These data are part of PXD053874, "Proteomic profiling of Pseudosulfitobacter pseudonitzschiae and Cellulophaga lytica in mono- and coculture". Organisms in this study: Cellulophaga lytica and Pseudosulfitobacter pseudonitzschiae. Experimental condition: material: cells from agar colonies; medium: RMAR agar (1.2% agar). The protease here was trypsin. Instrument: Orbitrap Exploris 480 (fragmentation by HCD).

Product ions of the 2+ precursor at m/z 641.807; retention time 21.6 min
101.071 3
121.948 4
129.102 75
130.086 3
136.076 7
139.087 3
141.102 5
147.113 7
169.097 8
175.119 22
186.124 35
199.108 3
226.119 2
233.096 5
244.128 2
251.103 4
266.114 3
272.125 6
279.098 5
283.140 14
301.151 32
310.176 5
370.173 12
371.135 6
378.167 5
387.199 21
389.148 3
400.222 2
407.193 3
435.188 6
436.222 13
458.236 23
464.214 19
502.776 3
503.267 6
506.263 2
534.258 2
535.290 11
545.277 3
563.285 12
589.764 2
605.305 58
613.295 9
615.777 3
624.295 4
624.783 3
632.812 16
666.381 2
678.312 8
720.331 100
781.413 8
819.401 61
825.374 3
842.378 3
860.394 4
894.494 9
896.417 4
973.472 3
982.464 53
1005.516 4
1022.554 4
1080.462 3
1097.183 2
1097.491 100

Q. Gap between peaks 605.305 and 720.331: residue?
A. That is a gap of 115.026, so it matches aspartate (D) (residue mass 115.027).

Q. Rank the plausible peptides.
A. GKDYVDFAPDR
Probability: 99%
Lower-ranked matches: none found

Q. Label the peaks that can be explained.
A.
imm Y	136.076
b2-17	169.097
y1	175.119
b2	186.124
internal KD	244.128
internal DY-28	251.103
internal DY	279.098
b3-18	283.140
b3	301.151
y3-17	370.173
internal DYV	378.167
y3	387.199
internal KDY	407.193
a4	436.222
y4	458.236
b4	464.214
internal KDYV	506.263
a5	535.290
b5-18	545.277
b5	563.285
y5	605.305
y10^2+	613.295
b6	678.312
y6	720.331
y7	819.401
b7	825.374
b8	896.417
y8	982.464
y9-17	1080.462
y9	1097.491